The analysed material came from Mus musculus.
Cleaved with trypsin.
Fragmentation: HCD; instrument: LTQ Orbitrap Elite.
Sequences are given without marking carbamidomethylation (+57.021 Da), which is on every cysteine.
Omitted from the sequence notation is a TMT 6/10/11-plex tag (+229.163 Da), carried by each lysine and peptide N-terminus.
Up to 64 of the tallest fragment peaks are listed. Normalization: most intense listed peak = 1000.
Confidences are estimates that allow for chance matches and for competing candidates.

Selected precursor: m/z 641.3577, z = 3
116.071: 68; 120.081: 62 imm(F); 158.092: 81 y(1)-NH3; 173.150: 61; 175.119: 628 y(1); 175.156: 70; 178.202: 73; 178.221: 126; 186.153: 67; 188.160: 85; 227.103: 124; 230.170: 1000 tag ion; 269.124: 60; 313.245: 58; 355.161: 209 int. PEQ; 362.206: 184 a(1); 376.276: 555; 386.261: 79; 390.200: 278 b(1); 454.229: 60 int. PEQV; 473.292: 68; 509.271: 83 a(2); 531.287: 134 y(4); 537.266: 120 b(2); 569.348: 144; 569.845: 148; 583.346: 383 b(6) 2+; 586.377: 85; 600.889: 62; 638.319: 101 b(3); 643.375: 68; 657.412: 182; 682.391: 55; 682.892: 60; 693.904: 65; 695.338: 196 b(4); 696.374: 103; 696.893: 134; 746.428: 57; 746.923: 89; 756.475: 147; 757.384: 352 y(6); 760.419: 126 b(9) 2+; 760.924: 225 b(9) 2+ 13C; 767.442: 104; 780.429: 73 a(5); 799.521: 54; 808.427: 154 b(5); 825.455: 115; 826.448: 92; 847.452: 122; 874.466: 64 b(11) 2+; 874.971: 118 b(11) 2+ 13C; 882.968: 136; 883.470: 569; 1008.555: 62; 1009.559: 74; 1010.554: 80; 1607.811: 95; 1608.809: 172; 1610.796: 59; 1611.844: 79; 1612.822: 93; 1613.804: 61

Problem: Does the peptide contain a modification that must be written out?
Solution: No, nothing to report.

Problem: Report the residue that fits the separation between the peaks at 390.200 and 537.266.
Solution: The interval measures 147.066 and matches phenylalanine (F), residue mass 147.068.

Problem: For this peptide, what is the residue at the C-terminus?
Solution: R, that is, arginine.

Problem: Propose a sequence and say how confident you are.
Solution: CFTGLKPEQVER
Probability correct: 99%

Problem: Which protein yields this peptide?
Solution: Aspartate aminotransferase, mitochondrial (Got2, P05202), residues 382 to 393.